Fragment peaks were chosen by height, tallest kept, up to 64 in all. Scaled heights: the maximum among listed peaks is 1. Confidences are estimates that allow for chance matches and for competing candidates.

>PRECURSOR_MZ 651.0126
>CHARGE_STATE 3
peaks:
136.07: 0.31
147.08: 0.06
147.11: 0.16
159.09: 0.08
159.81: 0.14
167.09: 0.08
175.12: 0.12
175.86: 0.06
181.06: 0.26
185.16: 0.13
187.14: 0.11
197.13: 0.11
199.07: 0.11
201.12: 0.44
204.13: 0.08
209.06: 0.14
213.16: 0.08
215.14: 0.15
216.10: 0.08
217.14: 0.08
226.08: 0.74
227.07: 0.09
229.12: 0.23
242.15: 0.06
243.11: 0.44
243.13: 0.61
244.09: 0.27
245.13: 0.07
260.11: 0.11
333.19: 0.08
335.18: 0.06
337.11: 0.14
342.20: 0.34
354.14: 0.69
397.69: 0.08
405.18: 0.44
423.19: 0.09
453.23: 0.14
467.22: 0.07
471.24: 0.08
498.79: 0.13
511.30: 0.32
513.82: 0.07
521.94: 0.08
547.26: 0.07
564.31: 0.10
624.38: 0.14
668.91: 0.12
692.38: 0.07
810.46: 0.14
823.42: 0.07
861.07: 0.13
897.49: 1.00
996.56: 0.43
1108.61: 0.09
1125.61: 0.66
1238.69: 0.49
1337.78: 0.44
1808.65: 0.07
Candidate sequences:
* ENQLEVLEVSWLH[Carbamidomethyl]GLK [0.70]
Identified fragments:
897.49	y7
226.08	b2-H2O
354.14	b3-H2O
1125.61	y9
243.13	int. LE
1238.69	y10
243.11	int. NQ
201.12	int. EV-CO
996.56	y8
342.20	int. LEV
511.30	y4
244.09	b2
229.12	int. EV
147.11	y1
215.14	int. LE-CO
624.38	y5
810.46	y6
185.16	int. VL-CO
498.79	y8(2+)
227.07	b2-NH3
471.24	int. EVLE
216.10	a2
213.16	int. VL
159.09	immonium W
467.22	b4-H2O
242.15	int. QL

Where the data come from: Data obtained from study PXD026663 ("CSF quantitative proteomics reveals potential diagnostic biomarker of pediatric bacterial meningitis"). The sample was taken from Homo sapiens. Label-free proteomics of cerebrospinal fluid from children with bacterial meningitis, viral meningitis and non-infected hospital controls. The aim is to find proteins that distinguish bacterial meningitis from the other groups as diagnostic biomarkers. Experimental condition: material: cerebrospinal fluid. The protein sample was treated with trypsin for digestion. The data come from Q Exactive. Fragments with a clear isotope pattern were recalculated as singly charged ions.